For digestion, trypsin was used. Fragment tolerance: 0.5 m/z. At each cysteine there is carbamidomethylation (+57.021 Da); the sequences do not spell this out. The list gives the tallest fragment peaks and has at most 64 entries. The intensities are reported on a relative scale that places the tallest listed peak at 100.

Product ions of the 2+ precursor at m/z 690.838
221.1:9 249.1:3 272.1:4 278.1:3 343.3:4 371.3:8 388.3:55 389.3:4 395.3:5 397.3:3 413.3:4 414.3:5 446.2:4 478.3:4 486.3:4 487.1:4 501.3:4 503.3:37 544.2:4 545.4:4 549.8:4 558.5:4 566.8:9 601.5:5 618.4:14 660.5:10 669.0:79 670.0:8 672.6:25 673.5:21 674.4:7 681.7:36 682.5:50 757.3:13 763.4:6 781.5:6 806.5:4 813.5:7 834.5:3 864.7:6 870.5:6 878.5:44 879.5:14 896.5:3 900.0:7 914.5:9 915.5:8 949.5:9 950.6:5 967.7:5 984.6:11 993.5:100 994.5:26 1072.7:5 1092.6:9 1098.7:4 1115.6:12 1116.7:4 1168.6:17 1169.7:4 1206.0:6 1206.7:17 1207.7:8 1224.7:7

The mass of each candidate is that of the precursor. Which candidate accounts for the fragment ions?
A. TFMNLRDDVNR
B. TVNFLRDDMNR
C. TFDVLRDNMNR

Answer: A

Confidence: 0.99
Assigned peaks:
- a(2), 221.1
- b(2), 249.1
- y(2)-NH3, 272.1
- y(3)-NH3, 371.3
- y(3), 388.3
- y(3) 13C, 389.3
- y(4)-NH3, 486.3
- y(8)^2+, 501.3
- y(4), 503.3
- y(9)^2+, 566.8
- y(5), 618.4
- precursor-H2O^2+, 681.7
- b(6), 763.4
- y(7)-NH3, 870.5
- b(7), 878.5
- b(7) 13C, 879.5
- y(8)-NH3, 984.6
- b(8), 993.5
- b(8) 13C, 994.5
- b(9), 1092.6
- y(9)-NH3, 1115.6
- y(9)-NH3 13C, 1116.7
- b(10), 1206.7
- b(10) 13C, 1207.7